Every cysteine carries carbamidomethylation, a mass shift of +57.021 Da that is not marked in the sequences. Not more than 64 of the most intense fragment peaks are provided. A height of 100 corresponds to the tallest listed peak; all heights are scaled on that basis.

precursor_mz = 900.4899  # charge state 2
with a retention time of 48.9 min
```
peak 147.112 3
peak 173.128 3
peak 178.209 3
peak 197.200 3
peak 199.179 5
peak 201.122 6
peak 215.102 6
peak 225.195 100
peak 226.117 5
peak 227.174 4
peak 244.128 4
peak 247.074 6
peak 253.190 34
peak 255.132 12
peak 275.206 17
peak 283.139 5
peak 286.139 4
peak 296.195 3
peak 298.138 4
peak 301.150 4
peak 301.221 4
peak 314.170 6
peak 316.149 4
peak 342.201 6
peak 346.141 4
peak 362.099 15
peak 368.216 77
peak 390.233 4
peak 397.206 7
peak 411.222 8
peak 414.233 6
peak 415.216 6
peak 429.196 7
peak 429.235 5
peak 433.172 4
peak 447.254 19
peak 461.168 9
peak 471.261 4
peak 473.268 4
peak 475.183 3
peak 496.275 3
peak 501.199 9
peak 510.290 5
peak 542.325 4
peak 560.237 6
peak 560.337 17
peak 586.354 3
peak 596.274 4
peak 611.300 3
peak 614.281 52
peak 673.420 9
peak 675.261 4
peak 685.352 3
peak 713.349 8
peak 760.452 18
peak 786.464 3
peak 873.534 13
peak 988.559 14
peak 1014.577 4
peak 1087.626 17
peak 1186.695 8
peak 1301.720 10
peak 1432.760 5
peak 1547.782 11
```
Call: [Delta:H(2)C(2)]-LLDMDVVDISIIGDKK
Confidence: high
Modified residues: an acetaldehyde adduct on the N-terminus; Precursor error: -5.4 ppm; Intensity explained: 83%; Bond coverage: 14 of 15; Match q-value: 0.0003; Species: Flavobacterium johnsoniae; Neutral mass: 1798.965 Da; Residues the ladder does not order: L1-L2
What each peak is: 147.112 [y1], 275.206 [y2], 390.233 [y3], 447.254 [y4], 560.337 [y5], 673.420 [y6], 760.452 [y7], 873.534 [y8], 988.559 [y9], 1087.626 [y10], 1186.695 [y11], 1301.720 [y12], 1432.760 [y13], 1547.782 [y14], 253.190 [b2], 368.216 [b3], 614.281 [b5], 713.349 [b6], 542.325 [y5-H2O], 596.274 [b5-H2O], 225.195 [a2], 685.352 [a6], 173.128 [int(IS-CO)], 199.179 [int(II-CO)], 201.122 [int(IS)], 215.102 [int(DV)], 227.174 [int(II)], 244.128 [int(DK)], 247.074 [int(DM)], 286.139 [int(IGD)], 298.138 [int(DIS-H2O)], 301.150 [int(GDK)], 314.170 [int(DVV)], 316.149 [int(DIS)], 346.141 [int(MDV)], 362.099 [int(DMD)], 414.233 [int(IGDK)], 415.216 [int(VDIS)], 429.196 [int(DVVD)], 461.168 [int(DMDV)], 475.183 [int(LDMD)]

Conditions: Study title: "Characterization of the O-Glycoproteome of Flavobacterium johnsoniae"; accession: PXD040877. Taxonomy: Flavobacterium johnsoniae UW101. The study characterises the O-glycoproteome of the gliding Bacteroidota bacterium Flavobacterium johnsoniae, identifying glycosylation sites and the major glycan structure. Cells were fractionated into membrane (cell envelope), soluble and culture fluid fractions. Each fraction was separated by SDS-PAGE into 12 bands and analysed. enzyme=trypsin. Instrument used: Orbitrap Fusion Lumos.